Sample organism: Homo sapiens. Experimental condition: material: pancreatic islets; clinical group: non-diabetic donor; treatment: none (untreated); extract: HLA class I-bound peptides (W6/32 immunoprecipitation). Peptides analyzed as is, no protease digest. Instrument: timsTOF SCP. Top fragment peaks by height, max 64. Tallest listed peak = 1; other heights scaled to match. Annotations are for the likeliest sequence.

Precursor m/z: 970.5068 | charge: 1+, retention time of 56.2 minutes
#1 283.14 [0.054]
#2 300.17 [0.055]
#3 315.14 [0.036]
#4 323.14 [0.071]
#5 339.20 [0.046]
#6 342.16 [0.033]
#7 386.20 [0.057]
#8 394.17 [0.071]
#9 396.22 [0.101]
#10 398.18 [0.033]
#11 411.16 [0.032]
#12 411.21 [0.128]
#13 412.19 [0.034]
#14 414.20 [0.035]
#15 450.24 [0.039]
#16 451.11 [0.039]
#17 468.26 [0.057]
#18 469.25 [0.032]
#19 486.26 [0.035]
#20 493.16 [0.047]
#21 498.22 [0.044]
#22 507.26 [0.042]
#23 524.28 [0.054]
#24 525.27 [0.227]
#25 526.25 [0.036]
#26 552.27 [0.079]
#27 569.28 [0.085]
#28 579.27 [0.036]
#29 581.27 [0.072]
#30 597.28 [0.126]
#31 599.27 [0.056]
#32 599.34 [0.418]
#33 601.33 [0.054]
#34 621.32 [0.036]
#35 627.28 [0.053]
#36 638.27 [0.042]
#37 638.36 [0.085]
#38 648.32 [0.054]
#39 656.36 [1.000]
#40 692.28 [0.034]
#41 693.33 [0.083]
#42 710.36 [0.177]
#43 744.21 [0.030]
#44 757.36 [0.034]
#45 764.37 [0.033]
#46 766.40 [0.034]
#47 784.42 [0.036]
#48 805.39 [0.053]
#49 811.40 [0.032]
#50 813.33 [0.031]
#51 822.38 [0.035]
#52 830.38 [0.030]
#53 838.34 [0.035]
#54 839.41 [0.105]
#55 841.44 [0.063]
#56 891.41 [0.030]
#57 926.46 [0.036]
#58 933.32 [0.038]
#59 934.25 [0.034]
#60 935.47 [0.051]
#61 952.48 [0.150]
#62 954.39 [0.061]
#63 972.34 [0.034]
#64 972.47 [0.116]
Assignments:
283.14  QGP internal
315.14  b2
339.20  PGAL internal
526.25  b5
569.28  a6
579.27  b6-H2O
597.28  b6
599.34  y6
638.36  y7-H2O
656.36  y7
693.33  b7-NH3
710.36  b7
766.40  y8-H2O
784.42  y8
811.40  a8
822.38  b8-NH3
839.41  b8
952.48  precursor-H2O
Candidates, best first:
- WQGPGALEI: 99%
PTMs: none; Chemical formula: C45H67N11O13; Precursor error: +7.8 ppm; From protein: Lysophosphatidylcholine acyltransferase 1 (LPCAT1, Q8NF37)